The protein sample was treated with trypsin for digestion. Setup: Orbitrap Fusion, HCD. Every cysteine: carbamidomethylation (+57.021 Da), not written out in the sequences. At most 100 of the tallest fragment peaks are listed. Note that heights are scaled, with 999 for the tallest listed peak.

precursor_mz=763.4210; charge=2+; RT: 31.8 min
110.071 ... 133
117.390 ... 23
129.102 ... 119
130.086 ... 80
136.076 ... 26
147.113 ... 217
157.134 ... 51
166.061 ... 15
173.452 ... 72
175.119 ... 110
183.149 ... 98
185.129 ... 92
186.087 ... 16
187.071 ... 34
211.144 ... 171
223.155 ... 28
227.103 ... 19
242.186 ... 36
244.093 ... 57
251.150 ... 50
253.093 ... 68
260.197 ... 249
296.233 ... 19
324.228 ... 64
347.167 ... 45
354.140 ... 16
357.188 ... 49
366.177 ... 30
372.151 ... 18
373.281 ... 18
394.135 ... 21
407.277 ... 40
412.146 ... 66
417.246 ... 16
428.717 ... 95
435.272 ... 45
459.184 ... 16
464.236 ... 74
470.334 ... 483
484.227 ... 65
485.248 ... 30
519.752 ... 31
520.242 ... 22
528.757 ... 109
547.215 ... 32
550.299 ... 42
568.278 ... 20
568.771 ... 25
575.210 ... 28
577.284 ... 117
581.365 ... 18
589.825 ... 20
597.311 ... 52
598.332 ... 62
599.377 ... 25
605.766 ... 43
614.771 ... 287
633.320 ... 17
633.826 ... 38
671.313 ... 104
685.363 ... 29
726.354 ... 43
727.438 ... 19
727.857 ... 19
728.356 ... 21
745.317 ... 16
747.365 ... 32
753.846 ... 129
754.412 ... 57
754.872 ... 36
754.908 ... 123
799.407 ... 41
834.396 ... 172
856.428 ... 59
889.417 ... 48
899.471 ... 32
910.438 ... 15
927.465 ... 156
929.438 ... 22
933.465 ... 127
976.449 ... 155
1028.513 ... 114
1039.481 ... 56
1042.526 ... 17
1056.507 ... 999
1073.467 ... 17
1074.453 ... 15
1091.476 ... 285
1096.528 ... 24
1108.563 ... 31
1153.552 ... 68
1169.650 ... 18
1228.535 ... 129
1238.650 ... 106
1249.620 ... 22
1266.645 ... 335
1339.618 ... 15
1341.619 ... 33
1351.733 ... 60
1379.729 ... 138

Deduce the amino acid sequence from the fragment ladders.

The precursor, m/z 763.4210 with charge state 2+, has neutral mass 1524.827 Da.

For the y series, read from the C-terminus and start from water plus a proton (19.018):
y1 147.113: +128.095 = K
y2 260.197: +113.084 = L/I
y3 373.281: +113.084 = L/I
y4 470.334: +97.053 = P
y5 599.377: +129.043 = E
y(n) 727.438: +128.061 = a gap that fits Q, or A + G (order open)
y(n) 1169.650: +442.212 = a stretch of undetermined residues
Beyond the last y ion, up to the whole peptide (MH+): 356.18 = a stretch of undetermined residues

The b-ion series, read from the N-terminus, with a start of 1.007 (one proton):
b(n) 357.188: +356.181 = a stretch of undetermined residues
b(n) 485.248: +128.060 = Q
b(n) 598.332: +113.084 = L/I
b(n) 685.363: +87.031 = S
b(n) 799.407: +114.044 = N
b(n) 856.428: +57.021 = G
b(n) 927.465: +71.037 = A
b(n) 1056.507: +129.042 = E
b(n) 1153.552: +97.045 = P
b(n) 1266.645: +113.093 = L/I
b(n) 1379.729: +113.084 = L/I
From the last b ion to the whole peptide (MH+ - H2O): 128.10 = K

These steps get as far as {356.181}QLSNGAEPLLK, leaving the gaps open. L = Leu or Ile.

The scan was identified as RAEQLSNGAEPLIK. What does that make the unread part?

RAE weighs 356.181, for the gap of 356.181.
Whole peptide: calculated 1524.826 Da, measured 1524.827.

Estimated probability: 0.99
Fragment annotation: 129.102 = y1-H2O, 130.086 = y1-NH3, 147.113 = y1, 183.149 = internal PL-CO, 211.144 = internal PL, 227.103 = internal EP, 242.186 = y2-H2O, 260.197 = y2, 324.228 = internal PLI, 357.188 = b3, 372.151 = internal NGAE, 373.281 = y3, 428.717 = b8^2, 464.236 = b9^2, 470.334 = y4, 485.248 = b4, 519.752 = b10-H2O^2, 520.242 = b10-NH3^2, 528.757 = b10^2, 568.278 = b11-H2O^2, 568.771 = b11-NH3^2, 577.284 = b11^2, 581.365 = y5-H2O, 598.332 = b5, 599.377 = y5, 633.826 = b12^2, 685.363 = b6, 727.438 = y7, 754.412 = p-H2O^2, 754.908 = p-NH3^2, 799.407 = b7, 856.428 = b8, 899.471 = a9, 910.438 = b9-NH3, 927.465 = b9, 1028.513 = a10, 1039.481 = b10-NH3, 1056.507 = b10, 1153.552 = b11, 1169.650 = y11, 1238.650 = a12, 1249.620 = b12-NH3, 1266.645 = b12, 1351.733 = y13-H2O, 1379.729 = b13